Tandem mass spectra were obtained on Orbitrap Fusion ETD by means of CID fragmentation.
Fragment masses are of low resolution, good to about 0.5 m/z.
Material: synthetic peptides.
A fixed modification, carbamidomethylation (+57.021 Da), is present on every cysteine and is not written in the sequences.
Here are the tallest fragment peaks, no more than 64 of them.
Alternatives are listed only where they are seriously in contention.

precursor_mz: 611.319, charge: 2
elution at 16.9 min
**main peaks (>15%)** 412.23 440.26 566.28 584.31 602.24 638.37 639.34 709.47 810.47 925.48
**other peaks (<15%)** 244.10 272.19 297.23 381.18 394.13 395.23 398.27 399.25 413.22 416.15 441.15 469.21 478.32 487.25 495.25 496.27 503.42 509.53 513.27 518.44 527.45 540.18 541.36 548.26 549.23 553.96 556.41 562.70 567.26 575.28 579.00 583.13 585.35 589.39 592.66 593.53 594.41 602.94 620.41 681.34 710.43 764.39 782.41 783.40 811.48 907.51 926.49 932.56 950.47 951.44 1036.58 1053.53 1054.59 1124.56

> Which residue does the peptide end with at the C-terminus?
Arginine (R).

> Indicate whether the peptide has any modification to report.
The answer is no.

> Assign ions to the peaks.
638.37: y6; 584.31: b6; 602.24: precursor-H2O++; 709.47: y7; 412.23: b4; 810.47: y8; 639.34: y6 M+1; 925.48: y9; 440.26: y4; 566.28: b6-H2O; 297.23: b3; 518.44: y10-H2O++; 1053.53: y10; 513.27: b5; 710.43: y7 M+1; 495.25: b5-H2O; 527.45: y10++; 811.48: y8 M+1; 272.19: y2; 782.41: b8; 585.35: b6 M+1; 950.47: b10; 926.49: y9 M+1; 541.36: y5; 1124.56: y11; 620.41: y6-H2O; 1054.59: y10 M+1; 764.39: b8-H2O; 413.22: b4 M+1; 441.15: y4 M+1; 1036.58: y10-NH3; 783.40: b8 M+1; 951.44: b10 M+1; 681.34: b7

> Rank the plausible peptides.
PAQDTAPTPAPR
Probability: 0.99
Competing matches: none in contention

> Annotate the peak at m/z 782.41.
m/z 782.41 is due to b8, that is, the first 8 residues (PAQDTAPT), charge 1+.

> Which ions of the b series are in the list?
b3, b4, b5, b6, b7, b8 and b10.

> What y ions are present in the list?
y2, y4, y5, y6, y7, y8, y9, y10 and y11.